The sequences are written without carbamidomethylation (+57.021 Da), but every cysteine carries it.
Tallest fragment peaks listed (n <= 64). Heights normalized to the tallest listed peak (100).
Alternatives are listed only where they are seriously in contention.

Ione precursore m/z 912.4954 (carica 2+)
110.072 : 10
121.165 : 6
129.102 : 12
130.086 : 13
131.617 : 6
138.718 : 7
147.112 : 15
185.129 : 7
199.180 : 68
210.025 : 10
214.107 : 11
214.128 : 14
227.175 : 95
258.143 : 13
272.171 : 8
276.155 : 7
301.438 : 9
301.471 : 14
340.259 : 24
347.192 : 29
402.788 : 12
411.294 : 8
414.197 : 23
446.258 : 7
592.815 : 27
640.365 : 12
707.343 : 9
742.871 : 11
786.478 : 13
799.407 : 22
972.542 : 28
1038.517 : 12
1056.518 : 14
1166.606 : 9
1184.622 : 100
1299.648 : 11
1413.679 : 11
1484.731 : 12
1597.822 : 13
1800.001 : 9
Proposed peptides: {"IILANDPDADRLAVAEK": 0.99}
Modified residues: none
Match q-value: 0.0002
Neutral mass: 1822.976 Da
Assigned peaks:
  147.112 y1
  276.155 y2
  347.192 y3
  446.258 y4
  786.478 y7
  972.542 y9
  1184.622 y11
  592.815 y11^2
  1299.648 y12
  1413.679 y13
  707.343 y13^2
  1484.731 y14
  742.871 y14^2
  1597.822 y15
  799.407 y15^2
  227.175 b2
  340.259 b3
  411.294 b4
  640.365 b6
  1038.517 b10
  129.102 y1-H2O
  130.086 y1-NH3
  258.143 y2-H2O
  1166.606 y11-H2O
  199.180 a2
  185.129 int. LA
  414.197 int. LAND

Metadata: Sample organism: Sus scrofa domesticus. For digestion, trypsin was used. Instrument = Q Exactive HF; fragmentation = HCD.